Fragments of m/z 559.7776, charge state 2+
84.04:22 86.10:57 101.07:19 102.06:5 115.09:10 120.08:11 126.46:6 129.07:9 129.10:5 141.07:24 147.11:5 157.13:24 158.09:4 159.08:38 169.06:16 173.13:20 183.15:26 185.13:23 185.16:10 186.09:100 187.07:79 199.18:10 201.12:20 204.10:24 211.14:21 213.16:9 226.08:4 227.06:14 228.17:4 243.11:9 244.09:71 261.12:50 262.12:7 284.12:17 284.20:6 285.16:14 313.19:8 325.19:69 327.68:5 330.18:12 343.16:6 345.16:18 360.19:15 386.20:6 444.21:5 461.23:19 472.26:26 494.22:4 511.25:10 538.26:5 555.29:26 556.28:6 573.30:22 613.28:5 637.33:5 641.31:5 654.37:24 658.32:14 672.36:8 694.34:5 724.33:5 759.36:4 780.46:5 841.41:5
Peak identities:
y(2) +QG: 204.10
y(3) +G: 261.12
y(4) +V: 360.19
y(5) +T: 461.23
b(2) +GE: 187.07
b(3) +P: 284.12
b(5) +LN: 511.25
b(6) +F: 658.32
b(7) +T: 759.36
y(2)-18: 186.09
y(3)-18: 243.11
y(3)-17: 244.09
y(4)-17: 343.16
y(5)-17: 444.21
b(2)-18: 169.06
b(5)-17: 494.22
b(8)-17: 841.41
a(2): 159.08
int(VGQ): 285.16
int(PLN): 325.19
int(TVGQ): 386.20
int(PLNF): 472.26
int(PLNFT): 573.30
imm. E-18: 84.04
imm. L/I: 86.10
imm. Q: 101.07
imm. E: 102.06
imm. F: 120.08
Peptide candidates:
  GEPLNFTVGQG: secure
Chemical formula: C49H75N13O17
Mass error: +0.2 ppm
Matched intensity: 65%
Organism: Sordaria macrospora
Specificity: one end was not made by the enzyme
Stretches of unproven order: G1-E2, L4-N5, Q10-G11

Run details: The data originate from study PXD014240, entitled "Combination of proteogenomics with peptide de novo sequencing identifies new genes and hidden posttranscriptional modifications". organism=Sordaria macrospora. Recorded for this sample: strain: R19027 (wild type); genotype: wild type; genome: PRJNA391581; material: mycelium; time: 7 days; medium: BMM liquid medium; method: trypsin digestion, pH 8. Protease for the digest: trypsin.